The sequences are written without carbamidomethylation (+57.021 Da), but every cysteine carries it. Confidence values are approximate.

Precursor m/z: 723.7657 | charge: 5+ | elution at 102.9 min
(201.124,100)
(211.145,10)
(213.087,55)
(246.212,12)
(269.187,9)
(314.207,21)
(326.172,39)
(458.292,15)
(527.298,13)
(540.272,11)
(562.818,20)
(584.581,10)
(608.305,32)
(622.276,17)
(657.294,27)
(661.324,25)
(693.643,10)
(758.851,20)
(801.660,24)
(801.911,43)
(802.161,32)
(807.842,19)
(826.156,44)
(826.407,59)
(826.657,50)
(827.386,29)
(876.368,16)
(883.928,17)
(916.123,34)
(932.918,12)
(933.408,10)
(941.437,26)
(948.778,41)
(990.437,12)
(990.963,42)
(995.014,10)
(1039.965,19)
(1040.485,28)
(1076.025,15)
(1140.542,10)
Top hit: SLIPDIK[Label:2H(4)]PLAGQEAVVDLHADDSR[Label:13C(6)]IS[Phospho]EDETER[Label:13C(6)], probability 70%; alternatively SLIPDIK[Label:2H(4)]PLAGQEAVVDLHADDS[Phospho]R[Label:13C(6)]ISEDETER[Label:13C(6)], probability 15%; alternatively SLIPDIK[Label:2H(4)]PLAGQEAVVDLHADDSR[Label:13C(6)]ISEDET[Phospho]ER[Label:13C(6)], probability 5%
Protein match: Apoptotic chromatin condensation inducer in the nucleus (ACIN1, Q9UKV3)
Precursor neutral mass: 3613.792 Da
Peak annotations (best match):
m/z 201.12: b2
m/z 211.15: internal-IP
m/z 213.09: internal-PD
m/z 246.21: internal-IK[Label:2H(4)]
m/z 314.21: b3
m/z 326.17: internal-IPD
m/z 458.29: internal-PDIK[Label:2H(4)]
m/z 540.27: y4
m/z 584.58: y14+++
m/z 608.31: y10-H3PO4++
m/z 622.28: y15+++
m/z 657.29: y10++
m/z 693.64: y17+++
m/z 758.85: y13-H3PO4++
m/z 807.84: y13++
m/z 827.39: y14-H3PO4++
m/z 876.37: y14++
m/z 883.93: y15-H3PO4++
m/z 932.92: y15++
m/z 941.44: y16-H3PO4++
m/z 948.78: y25+++
m/z 990.44: y16++
m/z 990.96: y17-H3PO4++
m/z 1039.97: y17++
m/z 1076.03: y19-H3PO4++
m/z 1140.54: y20-H3PO4++

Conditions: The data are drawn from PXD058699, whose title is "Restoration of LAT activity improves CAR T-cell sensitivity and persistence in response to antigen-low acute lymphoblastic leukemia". Species: Homo sapiens. Experimental condition: strain: Jurkat (CD22BBz CAR clone) co-incubated with NALM6; material: cells; time: 15 min co-incubation; extract: phosphopeptides (TiO2 and Fe-NTA enrichment); fraction: high pH fraction 11. Cleaved with trypsin. MS2 spectra: HCD, acquired on Q Exactive HF-X.